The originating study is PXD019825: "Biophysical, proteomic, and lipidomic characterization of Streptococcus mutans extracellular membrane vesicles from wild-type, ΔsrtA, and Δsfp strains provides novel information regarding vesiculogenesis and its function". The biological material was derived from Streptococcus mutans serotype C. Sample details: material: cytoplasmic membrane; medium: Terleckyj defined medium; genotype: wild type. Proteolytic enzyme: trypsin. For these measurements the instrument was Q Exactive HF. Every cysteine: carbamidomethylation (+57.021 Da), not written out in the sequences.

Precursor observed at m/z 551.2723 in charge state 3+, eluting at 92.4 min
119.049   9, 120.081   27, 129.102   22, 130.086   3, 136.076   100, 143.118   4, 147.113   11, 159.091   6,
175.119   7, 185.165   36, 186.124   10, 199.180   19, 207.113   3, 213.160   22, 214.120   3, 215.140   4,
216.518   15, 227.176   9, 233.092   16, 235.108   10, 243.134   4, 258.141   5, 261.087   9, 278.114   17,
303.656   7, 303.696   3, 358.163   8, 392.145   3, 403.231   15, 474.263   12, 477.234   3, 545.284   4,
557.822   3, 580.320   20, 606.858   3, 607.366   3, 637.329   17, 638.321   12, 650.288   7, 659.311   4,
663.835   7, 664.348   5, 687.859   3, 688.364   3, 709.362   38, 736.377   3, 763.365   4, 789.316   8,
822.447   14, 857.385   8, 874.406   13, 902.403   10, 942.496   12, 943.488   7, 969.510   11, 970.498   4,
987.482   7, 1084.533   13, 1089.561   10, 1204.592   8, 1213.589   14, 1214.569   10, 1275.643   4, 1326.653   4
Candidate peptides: unassigned
Precursor neutral mass: 1650.795 Da